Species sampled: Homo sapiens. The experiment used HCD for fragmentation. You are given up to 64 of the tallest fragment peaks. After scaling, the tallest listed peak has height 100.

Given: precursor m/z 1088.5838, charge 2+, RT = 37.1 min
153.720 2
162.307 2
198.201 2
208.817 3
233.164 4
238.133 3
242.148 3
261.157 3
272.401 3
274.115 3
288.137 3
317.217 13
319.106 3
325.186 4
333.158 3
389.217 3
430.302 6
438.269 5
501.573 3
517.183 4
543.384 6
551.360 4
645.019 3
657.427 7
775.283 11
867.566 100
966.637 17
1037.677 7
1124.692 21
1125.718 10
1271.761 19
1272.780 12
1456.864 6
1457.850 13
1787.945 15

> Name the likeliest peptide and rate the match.
  FLQGGGC(+57.02)GQFSAVPLNLIGLK | near certain, 99%

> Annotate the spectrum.
233.164 a2 | 242.148 internal LQ | 261.157 b2 | 317.217 y3 | 325.186 internal PLN | 389.217 b3 | 430.302 y4 | 438.269 internal PLNL | 543.384 y5 | 657.427 y6 | 867.566 y8 | 966.637 y9 | 1037.677 y10 | 1124.692 y11 | 1271.761 y12 | 1456.864 y14 | 1787.945 y18

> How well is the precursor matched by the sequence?
Expected m/z 1088.5828; deviation +0.9 ppm.

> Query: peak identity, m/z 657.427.
Identity of m/z 657.427: y6 - the last 6 residues (NLIGLK), charge 1+.

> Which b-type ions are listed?
b2 and b3.

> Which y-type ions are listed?
y3, y4, y5, y6, y8, y9, y10, y11, y12, y14 and y18.